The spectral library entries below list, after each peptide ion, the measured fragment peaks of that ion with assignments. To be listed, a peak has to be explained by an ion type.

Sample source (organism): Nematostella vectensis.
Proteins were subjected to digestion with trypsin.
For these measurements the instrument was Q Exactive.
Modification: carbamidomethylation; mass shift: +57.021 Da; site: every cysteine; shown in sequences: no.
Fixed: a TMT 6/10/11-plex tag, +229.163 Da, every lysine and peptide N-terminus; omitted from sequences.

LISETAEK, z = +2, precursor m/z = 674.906
230.169	999 = intact tag
315.258	234 = a(1)
343.253	458 = b(1)
376.275	328 = y(1)
428.342	59 = a(2)
456.337	234 = b(2)
505.316	124 = y(2)
543.368	78 = b(3)
576.354	99 = y(3)
644.416	32 = a(4)
659.394	40 = y(4)-H2O
672.411	143 = b(4)
677.400	141 = y(4)
773.458	85 = b(5)
806.445	61 = y(5)
844.496	69 = b(6)
893.474	331 = y(6)
973.537	99 = b(7)
1006.560	213 = y(7)
Confidence: 0.99